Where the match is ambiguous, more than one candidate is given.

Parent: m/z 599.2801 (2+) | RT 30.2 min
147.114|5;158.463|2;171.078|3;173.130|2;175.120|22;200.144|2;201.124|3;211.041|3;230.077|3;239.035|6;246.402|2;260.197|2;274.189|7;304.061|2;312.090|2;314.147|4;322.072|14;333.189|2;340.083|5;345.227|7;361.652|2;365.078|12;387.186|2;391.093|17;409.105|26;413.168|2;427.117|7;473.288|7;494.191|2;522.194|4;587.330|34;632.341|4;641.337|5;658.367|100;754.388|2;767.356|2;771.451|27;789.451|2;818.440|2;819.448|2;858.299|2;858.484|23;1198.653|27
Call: C(triox)STSIANQAVR (fairly high, 85%); alternatively something unlisted (very low, 15%)
Chemical formula: C45H80N16O20S; Precursor error: +0.1 ppm; Matched intensity: 75%; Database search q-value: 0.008; Stretches of unproven order: C1-S2
Fragment annotation: 173.130 int SI-28; 175.120 y1; 201.124 int SI; 211.041 a2; 239.035 b2; 274.189 y2; 312.090 a3; 314.147 int ANQ; 322.072 b3-18; 340.083 b3; 345.227 y3; 409.105 b4-18; 427.117 b4; 473.288 y4; 522.194 b5-18; 587.330 y5; 641.337 y6-17; 658.367 y6; 771.451 y7; 858.484 y8

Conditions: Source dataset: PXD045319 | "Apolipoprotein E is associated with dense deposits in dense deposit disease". This sample is of Homo sapiens origin. Digested with trypsin.